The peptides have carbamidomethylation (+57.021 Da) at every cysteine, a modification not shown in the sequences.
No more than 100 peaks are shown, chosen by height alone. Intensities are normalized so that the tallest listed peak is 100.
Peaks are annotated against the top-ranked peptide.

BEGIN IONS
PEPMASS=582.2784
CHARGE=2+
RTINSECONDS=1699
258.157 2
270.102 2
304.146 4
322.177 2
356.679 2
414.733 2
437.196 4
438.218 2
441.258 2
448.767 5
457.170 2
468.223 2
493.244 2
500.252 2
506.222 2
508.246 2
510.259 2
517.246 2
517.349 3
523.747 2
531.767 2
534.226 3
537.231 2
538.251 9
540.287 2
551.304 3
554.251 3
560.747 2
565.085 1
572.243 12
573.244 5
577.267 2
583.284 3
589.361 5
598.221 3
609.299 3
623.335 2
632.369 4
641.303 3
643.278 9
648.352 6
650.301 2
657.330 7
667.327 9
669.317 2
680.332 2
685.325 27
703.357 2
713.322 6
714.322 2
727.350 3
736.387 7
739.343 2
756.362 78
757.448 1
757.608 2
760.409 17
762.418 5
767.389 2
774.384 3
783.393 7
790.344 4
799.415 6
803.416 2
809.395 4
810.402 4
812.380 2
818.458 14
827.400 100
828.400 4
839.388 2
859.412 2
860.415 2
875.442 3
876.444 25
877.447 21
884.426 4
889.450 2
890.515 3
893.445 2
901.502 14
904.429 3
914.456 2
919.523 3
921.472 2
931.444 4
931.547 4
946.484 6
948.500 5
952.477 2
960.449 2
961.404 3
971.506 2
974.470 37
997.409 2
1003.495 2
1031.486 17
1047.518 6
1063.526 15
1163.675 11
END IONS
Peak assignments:
657.33,a6
685.33,b6
756.36,b7
809.40,b8-H2O
810.40,b8-H2O M+1
827.40,b8
828.40,b8 M+1
961.40,y9-H2O
974.47,b9
1003.50,a10
1031.49,b10
What it could be:
1. ALHDTFAAFGN (prob. 0.95)
Monoisotopic mass: 1162.5407 Da
Precursor mass error: +1.3 ppm
Share of listed intensity explained: 43%
Cleavages seen: 5 of 10
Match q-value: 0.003
Protein match: Polyadenylate-binding protein (PDIGIT_LOCUS3702, A0A9W4U8A2)
Protein positions: 153-163
Organism: Periconia digitata
Neutral mass: 1162.542 Da
Cleavage: one end was not made by the enzyme
Residues whose order the peaks leave open: A1-F6

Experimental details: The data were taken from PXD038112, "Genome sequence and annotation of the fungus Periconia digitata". The sample originates from Periconia digitata. The protease used was trypsin. Source instrument: timsTOF Pro.